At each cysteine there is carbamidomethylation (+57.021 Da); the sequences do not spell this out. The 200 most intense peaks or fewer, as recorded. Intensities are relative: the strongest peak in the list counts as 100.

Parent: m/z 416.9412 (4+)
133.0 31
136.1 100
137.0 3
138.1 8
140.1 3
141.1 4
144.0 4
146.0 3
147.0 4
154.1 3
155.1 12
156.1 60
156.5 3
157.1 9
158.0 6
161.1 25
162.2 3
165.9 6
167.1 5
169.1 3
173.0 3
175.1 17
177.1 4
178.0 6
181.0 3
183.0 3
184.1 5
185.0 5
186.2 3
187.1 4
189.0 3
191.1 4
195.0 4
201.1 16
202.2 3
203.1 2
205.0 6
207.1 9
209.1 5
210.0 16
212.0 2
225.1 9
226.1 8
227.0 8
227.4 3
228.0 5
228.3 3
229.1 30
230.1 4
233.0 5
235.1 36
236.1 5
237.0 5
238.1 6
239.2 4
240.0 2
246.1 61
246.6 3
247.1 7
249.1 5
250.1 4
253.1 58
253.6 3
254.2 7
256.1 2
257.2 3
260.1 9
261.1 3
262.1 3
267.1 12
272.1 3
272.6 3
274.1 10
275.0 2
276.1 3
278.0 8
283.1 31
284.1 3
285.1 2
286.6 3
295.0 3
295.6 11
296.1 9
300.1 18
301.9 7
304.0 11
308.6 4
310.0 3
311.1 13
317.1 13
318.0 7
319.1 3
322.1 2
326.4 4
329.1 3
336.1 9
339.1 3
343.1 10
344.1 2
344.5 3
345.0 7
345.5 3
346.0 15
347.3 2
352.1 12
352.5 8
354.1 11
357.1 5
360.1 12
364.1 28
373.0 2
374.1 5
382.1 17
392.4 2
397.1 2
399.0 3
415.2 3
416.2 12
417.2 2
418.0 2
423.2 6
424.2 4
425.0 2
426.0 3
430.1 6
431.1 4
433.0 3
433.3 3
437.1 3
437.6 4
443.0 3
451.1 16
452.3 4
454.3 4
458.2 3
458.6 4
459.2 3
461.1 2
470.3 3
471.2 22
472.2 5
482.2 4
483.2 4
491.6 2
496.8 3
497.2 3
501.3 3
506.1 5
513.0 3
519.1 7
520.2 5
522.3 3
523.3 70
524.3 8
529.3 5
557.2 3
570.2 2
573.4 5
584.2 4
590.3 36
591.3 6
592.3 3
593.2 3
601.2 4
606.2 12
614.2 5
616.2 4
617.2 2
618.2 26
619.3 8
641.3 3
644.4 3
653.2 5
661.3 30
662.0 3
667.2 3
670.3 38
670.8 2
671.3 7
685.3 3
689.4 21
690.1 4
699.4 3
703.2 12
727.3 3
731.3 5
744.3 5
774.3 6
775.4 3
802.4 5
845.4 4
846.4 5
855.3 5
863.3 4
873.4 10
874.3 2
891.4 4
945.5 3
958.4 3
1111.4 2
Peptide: CICRPGFAPSHEPH
Confidence in the match: high, 99%
Elemental formula: C71H105N23O20S2
Theoretical neutral mass: 1663.7348 Da
Intensity explained: 26%
Cleavages seen: 9 of 13
Precursor neutral mass: 1663.736 Da
Stretches of unproven order: C1-I2, C3-R4, P5-F7
Peak assignments: 133.0 is a1, 156.1 is y1, 235.1 is y2-H2O, 246.1 is a2, 253.1 is y2, 260.1 is y4^2+, 274.1 is b2, 295.6 is b4^2+, 352.1 is y6^2+, 382.1 is y3, 590.3 is b4, 591.3 is b4 isotope, 606.2 is y5, 670.3 is b5-NH3, 703.2 is y6, 774.3 is y7, 775.4 is y7 isotope, 873.4 is b7-H2O, 874.3 is b7-H2O isotope, 891.4 is b7

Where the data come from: Proteolysis was carried out with trypsin. Fragmentation method: HCD. Low-resolution MS/MS; allow 0.5 m/z on fragment masses.